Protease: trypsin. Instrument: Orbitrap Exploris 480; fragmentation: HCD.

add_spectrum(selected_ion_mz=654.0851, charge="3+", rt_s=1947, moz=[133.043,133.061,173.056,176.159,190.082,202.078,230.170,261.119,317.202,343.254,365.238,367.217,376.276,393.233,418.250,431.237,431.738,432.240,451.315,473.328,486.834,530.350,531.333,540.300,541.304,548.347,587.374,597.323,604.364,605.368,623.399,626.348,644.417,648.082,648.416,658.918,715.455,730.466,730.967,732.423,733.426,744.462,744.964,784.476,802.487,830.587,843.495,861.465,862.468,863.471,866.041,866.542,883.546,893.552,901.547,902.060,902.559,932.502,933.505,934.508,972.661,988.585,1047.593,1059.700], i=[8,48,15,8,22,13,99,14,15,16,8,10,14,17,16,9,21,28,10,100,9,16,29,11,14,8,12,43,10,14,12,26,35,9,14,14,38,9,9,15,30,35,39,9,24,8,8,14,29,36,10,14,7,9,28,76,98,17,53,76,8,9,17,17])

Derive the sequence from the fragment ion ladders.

The precursor at m/z 654.0851, charge 3+, has a neutral mass of 1959.233 Da.

y series from the C-terminal end, starting value H2O + H+ (19.018):
y1 376.276: +357.258 = K(+229.16)
y2 473.328: +97.052 = P
y3 830.587: +357.259 = K(+229.16)
y5 972.661: +142.074 = tentatively A + A
y6 1059.700: +87.039 = S
What is left from the last y ion to MH+: 900.54 = a gap, not read here

Reading from the N-terminal end, the b series starts at a proton (1.007):
b1 317.202: +316.195 = S with the terminal +229.16
b2 418.250: +101.048 = T
b3 531.333: +113.083 = L/I
b4 644.417: +113.084 = L/I
b5 715.455: +71.038 = A
b6 802.487: +87.032 = S
b7 901.547: +99.060 = V
b8 988.585: +87.038 = S

That gives [TMT6plex]-STLLASVS[142.074 Da]K[TMT6plex]PK[TMT6plex]; these steps do not settle the rest. I and L are not distinguished.

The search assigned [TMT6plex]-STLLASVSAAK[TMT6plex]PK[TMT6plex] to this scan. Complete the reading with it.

AA weighs 142.074, for the gap of 142.074.
Total: 1959.234 Da calculated, 1959.233 Da from the precursor.

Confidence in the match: 99%
Ions assigned:
230.170 → cleaved tag
317.202 → b1
376.276 → y1
418.250 → b2
451.315 → y4++
473.328 → y2
486.834 → y5++
530.350 → y6++
531.333 → b3
587.374 → int. SAAK[TMT6plex]
623.399 → y8++
644.417 → b4
648.082 → p-H2O+++
648.416 → p-H2O+++ M+1
658.918 → y9++
715.455 → b5
744.462 → b11++
744.964 → b11++ M+1
784.476 → b6-H2O
802.487 → b6
830.587 → y3
883.546 → b7-H2O
901.547 → b7
972.661 → y5
988.585 → b8
1059.700 → y6